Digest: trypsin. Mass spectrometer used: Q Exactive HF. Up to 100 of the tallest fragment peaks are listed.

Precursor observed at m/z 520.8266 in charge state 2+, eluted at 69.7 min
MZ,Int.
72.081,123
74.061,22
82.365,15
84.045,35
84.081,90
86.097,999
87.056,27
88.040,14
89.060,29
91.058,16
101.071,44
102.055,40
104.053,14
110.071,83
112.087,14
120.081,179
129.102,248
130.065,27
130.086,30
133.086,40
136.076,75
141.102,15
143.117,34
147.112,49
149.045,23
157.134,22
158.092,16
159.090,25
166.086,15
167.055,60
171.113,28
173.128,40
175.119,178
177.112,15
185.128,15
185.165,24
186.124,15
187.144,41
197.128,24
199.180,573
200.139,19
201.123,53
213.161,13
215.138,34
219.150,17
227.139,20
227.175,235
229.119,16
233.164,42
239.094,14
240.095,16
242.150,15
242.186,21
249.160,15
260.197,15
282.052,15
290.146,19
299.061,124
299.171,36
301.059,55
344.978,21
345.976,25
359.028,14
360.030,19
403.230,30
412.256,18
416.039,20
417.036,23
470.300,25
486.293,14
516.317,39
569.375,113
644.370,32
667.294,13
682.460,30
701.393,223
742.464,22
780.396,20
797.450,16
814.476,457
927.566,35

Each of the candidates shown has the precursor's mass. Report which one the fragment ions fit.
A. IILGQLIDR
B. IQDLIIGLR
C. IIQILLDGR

(A)
How many b and y ions match? 9 for A, 3 for B and 4 for C.

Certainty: very strong, 99%
Interpreted peaks: 175.119 is y1, 290.146 is y2, 403.230 is y3, 516.317 is y4, 644.370 is y5, 701.393 is y6, 814.476 is y7, 927.566 is y8, 227.175 is b2, 158.092 is y1-NH3, 797.450 is y7-NH3, 199.180 is a2, 143.117 is internal LG-CO, 171.113 is internal LG, 201.123 is internal ID-CO, 229.119 is internal ID, 242.150 is internal QL, 299.171 is internal LGQ, 412.256 is internal ILGQ, 84.045 is immonium Q-NH3, 86.097 is immonium L/I, 88.040 is immonium D, 101.071 is immonium Q, 112.087 is immonium R-NH3